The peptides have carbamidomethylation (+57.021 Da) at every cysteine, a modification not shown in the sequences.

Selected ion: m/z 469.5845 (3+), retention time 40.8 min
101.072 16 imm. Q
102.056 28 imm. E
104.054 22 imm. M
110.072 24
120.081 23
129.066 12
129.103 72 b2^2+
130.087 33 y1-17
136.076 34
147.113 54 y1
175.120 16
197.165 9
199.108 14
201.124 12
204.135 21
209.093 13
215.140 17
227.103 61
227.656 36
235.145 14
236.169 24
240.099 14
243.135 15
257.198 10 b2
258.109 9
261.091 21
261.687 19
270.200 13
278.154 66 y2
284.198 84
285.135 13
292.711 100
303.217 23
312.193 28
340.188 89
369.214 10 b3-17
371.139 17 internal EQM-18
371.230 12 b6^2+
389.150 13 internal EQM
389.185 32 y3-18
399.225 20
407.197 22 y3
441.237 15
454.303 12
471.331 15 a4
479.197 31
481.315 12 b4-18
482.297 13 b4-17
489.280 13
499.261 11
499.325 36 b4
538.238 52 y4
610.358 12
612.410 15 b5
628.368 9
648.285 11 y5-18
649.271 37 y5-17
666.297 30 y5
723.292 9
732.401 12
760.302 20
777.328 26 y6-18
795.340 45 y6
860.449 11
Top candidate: KKEIIEQMEMK
How sure: confident, 99%
Modified residues: none
Calculated mass: 1405.7309 Da
Error: +0.5 ppm
Intensity explained: 43%
Cleavages seen: 8 of 10
Protein match: Exocyst complex component 5 (EXOC5, O00471)
Position in protein: 521-531
Measured neutral mass: 1405.732 Da
Residues the ladder does not order: E3-I4

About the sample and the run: The sample originates from Homo sapiens. Experimental condition: material: bladder tissue; method: LC-MS/MS, Q Exactive HF. The enzyme used for digestion was trypsin. The fragments were produced by HCD.